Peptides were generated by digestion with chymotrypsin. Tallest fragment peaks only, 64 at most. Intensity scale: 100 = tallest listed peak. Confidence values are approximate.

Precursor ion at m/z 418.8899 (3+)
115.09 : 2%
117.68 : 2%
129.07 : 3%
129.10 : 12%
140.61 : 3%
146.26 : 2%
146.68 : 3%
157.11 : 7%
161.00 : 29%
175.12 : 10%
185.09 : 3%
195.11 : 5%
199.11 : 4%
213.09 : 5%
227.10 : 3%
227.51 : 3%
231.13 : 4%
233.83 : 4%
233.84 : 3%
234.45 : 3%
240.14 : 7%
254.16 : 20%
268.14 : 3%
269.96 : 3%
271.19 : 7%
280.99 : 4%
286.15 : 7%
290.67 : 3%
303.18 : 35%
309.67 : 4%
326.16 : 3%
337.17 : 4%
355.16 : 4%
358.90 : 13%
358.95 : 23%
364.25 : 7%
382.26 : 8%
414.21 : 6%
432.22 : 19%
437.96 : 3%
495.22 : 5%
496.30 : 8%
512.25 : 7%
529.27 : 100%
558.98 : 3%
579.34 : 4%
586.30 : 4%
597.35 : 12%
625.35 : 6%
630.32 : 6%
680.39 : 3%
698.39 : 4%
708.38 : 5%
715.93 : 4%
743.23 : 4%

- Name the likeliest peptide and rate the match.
  RPKNETPEQR
Probability: 0.99

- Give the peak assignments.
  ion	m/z
y1-H2O	157.11
y1	175.12
internal TP	199.11
internal PE	227.10
b4-NH3++	240.14
b2	254.16
y2-NH3	286.15
y2	303.18
internal PEQ	355.16
b3-H2O	364.25
b3	382.26
y3-H2O	414.21
y3	432.22
b4	496.30
y4-NH3	512.25
y4	529.27
a5	597.35
b5	625.35
y5	630.32
b6-H2O	708.38

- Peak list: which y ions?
  y1, y2, y3, y4 and y5.

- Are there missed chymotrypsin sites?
  No site was missed.

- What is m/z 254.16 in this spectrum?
  m/z 254.16 is due to b2, that is, the first 2 residues (RP), charge 1+.